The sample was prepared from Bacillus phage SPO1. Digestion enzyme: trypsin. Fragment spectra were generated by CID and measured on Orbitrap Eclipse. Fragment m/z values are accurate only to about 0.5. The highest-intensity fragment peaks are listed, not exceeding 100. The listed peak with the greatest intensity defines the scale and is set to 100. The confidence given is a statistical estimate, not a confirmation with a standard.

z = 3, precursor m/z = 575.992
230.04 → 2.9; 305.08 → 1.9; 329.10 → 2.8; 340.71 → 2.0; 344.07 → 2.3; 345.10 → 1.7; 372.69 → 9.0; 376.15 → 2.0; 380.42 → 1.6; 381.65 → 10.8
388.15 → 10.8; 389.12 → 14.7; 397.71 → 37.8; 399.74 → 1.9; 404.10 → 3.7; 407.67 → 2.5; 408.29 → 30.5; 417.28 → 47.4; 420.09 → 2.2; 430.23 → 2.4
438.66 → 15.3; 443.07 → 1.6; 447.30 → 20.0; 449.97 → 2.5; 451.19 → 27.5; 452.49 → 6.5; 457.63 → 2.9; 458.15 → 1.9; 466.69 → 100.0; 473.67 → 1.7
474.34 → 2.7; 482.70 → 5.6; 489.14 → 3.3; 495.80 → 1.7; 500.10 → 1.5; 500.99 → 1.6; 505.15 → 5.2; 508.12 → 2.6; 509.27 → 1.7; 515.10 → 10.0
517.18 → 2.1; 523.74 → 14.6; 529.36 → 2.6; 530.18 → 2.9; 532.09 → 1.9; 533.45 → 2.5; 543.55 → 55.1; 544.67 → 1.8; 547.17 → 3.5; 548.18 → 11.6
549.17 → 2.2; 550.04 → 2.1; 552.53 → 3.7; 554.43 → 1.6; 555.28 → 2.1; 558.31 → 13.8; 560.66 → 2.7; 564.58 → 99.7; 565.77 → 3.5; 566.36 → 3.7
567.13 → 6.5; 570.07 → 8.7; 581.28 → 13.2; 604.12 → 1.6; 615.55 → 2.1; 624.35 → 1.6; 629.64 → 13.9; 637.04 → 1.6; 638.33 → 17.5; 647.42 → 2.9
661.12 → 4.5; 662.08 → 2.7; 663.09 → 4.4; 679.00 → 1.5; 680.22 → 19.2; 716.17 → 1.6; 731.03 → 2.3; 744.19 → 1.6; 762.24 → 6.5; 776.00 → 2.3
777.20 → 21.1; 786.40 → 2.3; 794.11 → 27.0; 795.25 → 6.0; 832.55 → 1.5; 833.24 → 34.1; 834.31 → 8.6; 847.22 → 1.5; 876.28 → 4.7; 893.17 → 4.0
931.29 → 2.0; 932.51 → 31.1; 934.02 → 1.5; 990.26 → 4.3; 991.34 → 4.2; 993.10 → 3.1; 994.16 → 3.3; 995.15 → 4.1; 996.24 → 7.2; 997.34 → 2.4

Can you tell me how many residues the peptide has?
10 residues in total.

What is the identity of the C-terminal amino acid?
That is lysine (K).

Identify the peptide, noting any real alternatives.
1. [TMTpro]-ELNTAVNDNK[TMTpro], 99%

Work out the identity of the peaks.
b4++ 381.65, y4++ 397.71, b5-H2O++ 408.29, b5++ 417.28, y5-NH3++ or y5-H2O++ 438.66, y5++ 447.30, y1 451.19, b6++ 466.69, y6++ 482.70, b7++ 523.74, y2-NH3 548.18, y2-NH3 13C 549.17, parent-H2O+++ 570.07, b8++ or y8-H2O++ 581.28, b3 661.12, y3 680.22, b4 762.24, y4-NH3 777.20, y4 794.11, y4 13C 795.25, b5 833.24, b5 13C 834.31, b6 932.51